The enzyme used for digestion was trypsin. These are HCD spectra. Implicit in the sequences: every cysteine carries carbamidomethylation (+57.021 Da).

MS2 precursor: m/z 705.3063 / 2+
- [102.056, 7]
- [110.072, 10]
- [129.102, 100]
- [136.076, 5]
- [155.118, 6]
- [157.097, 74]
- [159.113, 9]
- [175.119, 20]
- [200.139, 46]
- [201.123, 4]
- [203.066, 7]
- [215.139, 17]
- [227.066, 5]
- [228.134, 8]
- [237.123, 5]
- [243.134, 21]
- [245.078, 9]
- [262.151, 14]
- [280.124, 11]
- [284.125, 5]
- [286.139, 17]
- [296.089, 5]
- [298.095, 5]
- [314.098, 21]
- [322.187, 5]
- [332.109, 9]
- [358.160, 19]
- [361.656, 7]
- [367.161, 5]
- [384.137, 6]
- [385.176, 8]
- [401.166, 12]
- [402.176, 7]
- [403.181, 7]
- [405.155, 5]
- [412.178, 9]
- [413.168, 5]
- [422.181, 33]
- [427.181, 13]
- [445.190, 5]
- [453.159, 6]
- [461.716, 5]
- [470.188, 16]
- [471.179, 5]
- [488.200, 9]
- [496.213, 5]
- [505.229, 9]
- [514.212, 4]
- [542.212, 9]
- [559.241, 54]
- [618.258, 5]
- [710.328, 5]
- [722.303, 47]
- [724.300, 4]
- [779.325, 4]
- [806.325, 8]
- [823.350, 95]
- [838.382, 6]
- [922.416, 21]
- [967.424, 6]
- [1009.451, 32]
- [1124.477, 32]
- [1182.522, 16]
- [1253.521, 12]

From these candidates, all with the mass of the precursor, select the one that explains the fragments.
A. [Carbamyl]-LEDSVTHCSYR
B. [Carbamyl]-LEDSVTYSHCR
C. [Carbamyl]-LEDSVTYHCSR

Candidate C: [Carbamyl]-LEDSVTYHCSR.

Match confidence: 0.99
Explained peaks: 175.119 -> y1, 262.151 -> y2, 422.181 -> y3, 559.241 -> y4, 722.303 -> y5, 361.656 -> y5^2, 823.350 -> y6, 412.178 -> y6^2, 922.416 -> y7, 461.716 -> y7^2, 1009.451 -> y8, 505.229 -> y8^2, 1124.477 -> y9, 1253.521 -> y10, 157.097 -> b1, 286.139 -> b2, 401.166 -> b3, 488.200 -> b4, 618.258 -> b10^2, 405.155 -> y3-NH3, 542.212 -> y4-NH3, 806.325 -> y6-NH3, 470.188 -> b4-H2O, 129.102 -> a1, 201.123 -> int. VT, 203.066 -> int. DS, 227.066 -> int. ED-H2O, 245.078 -> int. ED, 298.095 -> int. HC, 314.098 -> int. EDS-H2O, 332.109 -> int. EDS, 402.176 -> int. TYH, 403.181 -> int. DSVT, 102.056 -> imm. E, 110.072 -> imm. H, 136.076 -> imm. Y